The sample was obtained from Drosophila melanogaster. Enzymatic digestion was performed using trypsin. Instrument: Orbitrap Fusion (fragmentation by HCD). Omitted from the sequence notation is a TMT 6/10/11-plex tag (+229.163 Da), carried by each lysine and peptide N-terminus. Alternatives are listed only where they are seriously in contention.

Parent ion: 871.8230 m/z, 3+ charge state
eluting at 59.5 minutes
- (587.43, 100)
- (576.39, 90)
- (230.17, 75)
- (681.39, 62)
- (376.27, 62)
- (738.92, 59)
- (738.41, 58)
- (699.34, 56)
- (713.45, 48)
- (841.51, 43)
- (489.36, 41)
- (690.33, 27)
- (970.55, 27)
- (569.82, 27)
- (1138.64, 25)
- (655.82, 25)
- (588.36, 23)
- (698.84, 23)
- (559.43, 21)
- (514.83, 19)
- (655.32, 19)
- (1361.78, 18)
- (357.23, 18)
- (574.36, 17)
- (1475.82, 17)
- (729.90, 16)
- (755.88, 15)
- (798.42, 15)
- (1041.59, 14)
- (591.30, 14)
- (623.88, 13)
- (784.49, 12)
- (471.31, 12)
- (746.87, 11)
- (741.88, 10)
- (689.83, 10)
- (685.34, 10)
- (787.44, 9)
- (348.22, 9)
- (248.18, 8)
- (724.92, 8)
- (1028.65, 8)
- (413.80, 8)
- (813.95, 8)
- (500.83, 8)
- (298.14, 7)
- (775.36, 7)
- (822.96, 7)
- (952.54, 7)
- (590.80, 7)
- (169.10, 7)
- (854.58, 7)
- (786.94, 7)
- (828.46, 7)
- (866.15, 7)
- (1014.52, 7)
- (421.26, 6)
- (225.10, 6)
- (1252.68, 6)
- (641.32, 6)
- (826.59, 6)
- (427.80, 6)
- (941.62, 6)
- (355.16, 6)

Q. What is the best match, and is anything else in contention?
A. KPGLSSFADNPAEGAHSIK [firm]

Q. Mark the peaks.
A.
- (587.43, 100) b1
- (576.39, 90) y3
- (230.17, 75) whole tag
- (681.39, 62) b9++
- (376.27, 62) y1
- (738.92, 59) b10++ isotope
- (738.41, 58) b10++
- (699.34, 56) ?
- (713.45, 48) y4
- (841.51, 43) y6
- (489.36, 41) y2
- (690.33, 27) ?
- (970.55, 27) y7
- (569.82, 27) y9++
- (1138.64, 25) y9
- (655.82, 25) ?
- (588.36, 23) b7++
- (698.84, 23) ?
- (559.43, 21) a1
- (514.83, 19) b6++
- (655.32, 19) ?
- (1361.78, 18) b9
- (357.23, 18) y4++
- (574.36, 17) ?
- (1475.82, 17) b10
- (729.90, 16) b10-NH3++
- (755.88, 15) ?
- (798.42, 15) ?
- (1041.59, 14) y8
- (591.30, 14) ?
- (623.88, 13) b8++
- (784.49, 12) y5
- (471.31, 12) b5++
- (746.87, 11) ?
- (741.88, 10) ?
- (689.83, 10) ?
- (685.34, 10) ?
- (787.44, 9) b11++ isotope
- (348.22, 9) y4-H2O++
- (248.18, 8) ?
- (724.92, 8) ?
- (1028.65, 8) b6
- (413.80, 8) ?
- (813.95, 8) b12-NH3++
- (500.83, 8) ?
- (298.14, 7) int PAE
- (775.36, 7) ?
- (822.96, 7) ?
- (952.54, 7) y7-H2O
- (590.80, 7) ?
- (169.10, 7) int PA
- (854.58, 7) b4
- (786.94, 7) b11++
- (828.46, 7) ?
- (866.15, 7) precursor-NH3+++
- (1014.52, 7) ?
- (421.26, 6) y6++
- (225.10, 6) int HS
- (1252.68, 6) y10
- (641.32, 6) ?
- (826.59, 6) a4
- (427.80, 6) b4++
- (941.62, 6) b5
- (355.16, 6) int PAEG

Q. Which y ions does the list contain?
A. y1, y2, y3, y4, y5, y6, y7, y8, y9 and y10.

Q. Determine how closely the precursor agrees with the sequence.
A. By calculation the m/z is 871.8250, which means an error of -2.3 ppm.

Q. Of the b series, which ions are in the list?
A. b1, b4, b5, b6, b7, b8, b9, b10 and b11.

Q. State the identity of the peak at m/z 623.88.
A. Peak m/z 623.88 -> b8++: the first 8 residues (KPGLSSFA), charge 2+.